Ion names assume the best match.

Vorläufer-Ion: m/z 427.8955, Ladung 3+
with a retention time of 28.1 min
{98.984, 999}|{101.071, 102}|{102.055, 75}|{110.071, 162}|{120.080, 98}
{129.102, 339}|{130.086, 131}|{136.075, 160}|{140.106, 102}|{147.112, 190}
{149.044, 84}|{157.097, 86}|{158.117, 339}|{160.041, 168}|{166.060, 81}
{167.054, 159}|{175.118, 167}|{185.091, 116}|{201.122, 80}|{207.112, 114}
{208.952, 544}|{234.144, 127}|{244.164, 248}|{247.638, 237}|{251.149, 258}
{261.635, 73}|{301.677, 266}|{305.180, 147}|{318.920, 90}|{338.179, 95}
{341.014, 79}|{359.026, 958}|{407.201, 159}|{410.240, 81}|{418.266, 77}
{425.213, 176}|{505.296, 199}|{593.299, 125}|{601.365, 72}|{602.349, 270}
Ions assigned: 147.11 [y1 +K], 234.14 [y2 +S], 305.18 [y3 +A], 418.27 [y4 +L], 505.30 [y5 +S], 602.35 [y6 +P], 301.68 [y6^2], 251.15 [b2 +LH], 338.18 [b3 +S], 425.21 [b4 +S], 261.64 [b5^2 +P], 593.30 [b6 +A], 129.10 [y1-H2O], 130.09 [y1-NH3], 201.12 [y4-NH3^2], 407.20 [b4-H2O], 110.07 [imm(H)]
First choice: LHSSPASPSLASK (0.99)
Modifications: none; Theoretical neutral mass: 1280.6725 Da; Precursor error: -6.1 ppm; Cleavages seen: 11 of 12; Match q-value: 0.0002

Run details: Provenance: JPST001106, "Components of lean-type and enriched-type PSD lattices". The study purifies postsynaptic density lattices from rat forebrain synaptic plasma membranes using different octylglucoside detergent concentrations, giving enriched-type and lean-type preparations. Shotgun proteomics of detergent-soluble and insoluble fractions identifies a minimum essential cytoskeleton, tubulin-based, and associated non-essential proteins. Experimental condition: organism: Rattus norvegicus. The protein sample was treated with trypsin for digestion. MS instrument: Q Exactive | fragmentation: HCD.